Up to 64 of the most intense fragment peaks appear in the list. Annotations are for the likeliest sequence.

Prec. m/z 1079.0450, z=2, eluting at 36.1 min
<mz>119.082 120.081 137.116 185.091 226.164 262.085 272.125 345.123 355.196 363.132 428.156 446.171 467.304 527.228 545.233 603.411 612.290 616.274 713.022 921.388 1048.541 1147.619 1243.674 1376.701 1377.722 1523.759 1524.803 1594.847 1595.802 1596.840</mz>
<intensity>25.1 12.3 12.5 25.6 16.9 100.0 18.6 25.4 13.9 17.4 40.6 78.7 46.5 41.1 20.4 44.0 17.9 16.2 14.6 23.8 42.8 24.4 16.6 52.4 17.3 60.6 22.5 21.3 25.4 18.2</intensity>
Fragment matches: y2 +AK(+8) (226.164); y5 +GAL (467.304); y6 +K(+8) (603.411); y10 (1048.541); y11 +V (1147.619); y13 +TQ (1376.701); y15 +AF (1594.847); b2 +TC(cam) (262.085); b3 +T (363.132); y1-H2O (137.116); b3-H2O (345.123); b4-H2O (446.171); b5-H2O (545.233); b6-H2O (616.274); imm. F (120.081)
Plausible peptides:
#1 TC(cam)TTVAFTQVNSEDK(+8)GALAK(+8) (90%)
Modified residues: carbamidomethylation on C2, a heavy SILAC label on K15 and a heavy SILAC label on K20
Chemical formula: C78[13C]12H149N21[15N]4O33S
Theoretical neutral mass: 2156.0754 Da
Mass error: +0.0 ppm
Matched intensity: 58%
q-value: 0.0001
Precursor neutral mass: 2156.075 Da
Stretches of unproven order: T1-C2, T4-V5, A6-F7, T8-Q9, N11-D14, G16-L18, A19-K20

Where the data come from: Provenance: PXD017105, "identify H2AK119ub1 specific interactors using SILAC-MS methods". Species sampled: Homo sapiens. Digest: trypsin. Which instrument and fragmentation? Q Exactive and HCD.